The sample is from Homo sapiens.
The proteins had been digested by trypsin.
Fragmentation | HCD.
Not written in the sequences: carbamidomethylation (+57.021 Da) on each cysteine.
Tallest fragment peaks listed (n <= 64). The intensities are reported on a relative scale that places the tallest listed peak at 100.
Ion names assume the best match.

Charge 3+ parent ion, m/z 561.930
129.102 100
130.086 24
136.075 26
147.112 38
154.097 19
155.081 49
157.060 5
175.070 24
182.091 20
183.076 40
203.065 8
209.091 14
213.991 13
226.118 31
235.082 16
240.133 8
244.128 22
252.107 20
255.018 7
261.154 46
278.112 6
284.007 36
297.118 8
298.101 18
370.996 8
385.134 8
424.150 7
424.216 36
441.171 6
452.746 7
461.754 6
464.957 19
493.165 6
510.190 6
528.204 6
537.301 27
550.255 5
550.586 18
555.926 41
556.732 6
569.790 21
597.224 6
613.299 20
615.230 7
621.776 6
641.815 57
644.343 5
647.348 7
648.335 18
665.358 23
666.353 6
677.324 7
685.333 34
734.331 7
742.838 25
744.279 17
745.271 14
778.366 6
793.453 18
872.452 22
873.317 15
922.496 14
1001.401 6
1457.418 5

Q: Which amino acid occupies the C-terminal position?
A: Lysine, K.

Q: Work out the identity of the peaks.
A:
m/z 147.112: y1+
m/z 261.154: y2+
m/z 424.216: y3+
m/z 537.301: y4+
m/z 665.358: y5+
m/z 793.453: y6+
m/z 922.496: y7+
m/z 461.754: y7++
m/z 569.790: y9++
m/z 613.299: y10++
m/z 641.815: y11++
m/z 685.333: y12++
m/z 742.838: y13++
m/z 778.366: y14++
m/z 129.102: y1-H2O+
m/z 130.086: y1-NH3+
m/z 244.128: y2-NH3+
m/z 648.335: y5-NH3+
m/z 452.746: y7-H2O++
m/z 734.331: y13-NH3++
m/z 182.091: b2-H2O+
m/z 183.076: b2-NH3+
m/z 297.118: b3-H2O+
m/z 298.101: b3-NH3+
m/z 385.134: b4-NH3+
m/z 441.171: b5-H2O+
m/z 528.204: b6-H2O+
m/z 615.230: b7-H2O+
m/z 744.279: b8-H2O+
m/z 873.317: b9-H2O+
m/z 1001.401: b10-H2O+
m/z 621.776: b12-H2O++
m/z 555.926: parent-H2O+++
m/z 157.060: int SS-H2O
m/z 175.070: int SS
m/z 203.065: int DS
m/z 278.112: int YN
m/z 136.075: Y immonium

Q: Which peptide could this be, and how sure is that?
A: QADSGSSEEKQLYNK, 99%

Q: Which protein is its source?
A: Osteopontin (SPP1, P10451), residues 21 to 35.

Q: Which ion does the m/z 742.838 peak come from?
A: The peak at m/z 742.838 is y13++: the last 13 residues (DSGSSEEKQLYNK), charge 2+.

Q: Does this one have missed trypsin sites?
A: It contains 1, located after K10.

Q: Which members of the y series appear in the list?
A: y1, y2, y3, y4, y5, y6, y7, y9, y10, y11, y12, y13 and y14.